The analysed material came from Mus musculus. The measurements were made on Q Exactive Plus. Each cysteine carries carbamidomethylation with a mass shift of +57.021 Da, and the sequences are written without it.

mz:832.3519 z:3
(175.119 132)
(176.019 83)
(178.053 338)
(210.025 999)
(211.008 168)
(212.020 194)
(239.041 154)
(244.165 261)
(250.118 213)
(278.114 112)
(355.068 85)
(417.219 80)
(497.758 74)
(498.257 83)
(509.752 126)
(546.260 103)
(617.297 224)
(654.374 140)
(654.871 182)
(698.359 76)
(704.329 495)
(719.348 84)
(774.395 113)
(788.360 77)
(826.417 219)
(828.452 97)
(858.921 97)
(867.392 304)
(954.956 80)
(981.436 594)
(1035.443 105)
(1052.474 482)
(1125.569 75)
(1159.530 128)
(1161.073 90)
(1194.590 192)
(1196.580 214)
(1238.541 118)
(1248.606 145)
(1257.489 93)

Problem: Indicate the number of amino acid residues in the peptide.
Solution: A total of 20 residues.

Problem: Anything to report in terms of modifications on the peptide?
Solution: Yes, phosphorylation on S7.

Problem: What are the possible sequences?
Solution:
1. NYNKQAS(ph)EQNWANYSAEQNR | 0.99

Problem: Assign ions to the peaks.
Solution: 175.12 [y1] | 417.22 [y3] | 546.26 [y4] | 617.30 [y5] | 704.33 [y6] | 867.39 [y7] | 981.44 [y8] | 1052.47 [y9] | 1238.54 [y10] | 278.11 [b2] | 719.35 [b6] | 1257.49 [b10] | 1035.44 [y9-NH3] | 788.36 [b7-H3PO4] | 250.12 [a2] | 239.04 [internal-AS(ph)]

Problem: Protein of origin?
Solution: Gap junction alpha-1 protein (Gja1, P23242), residues 300 to 319.

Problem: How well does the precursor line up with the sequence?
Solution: The expected m/z is 832.3506, making the error +1.6 ppm.

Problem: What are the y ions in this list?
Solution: y1, y3, y4, y5, y6, y7, y8, y9 and y10.

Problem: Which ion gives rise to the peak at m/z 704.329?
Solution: For m/z 704.329, the assignment is y6: the last 6 residues (SAEQNR), charge 1+.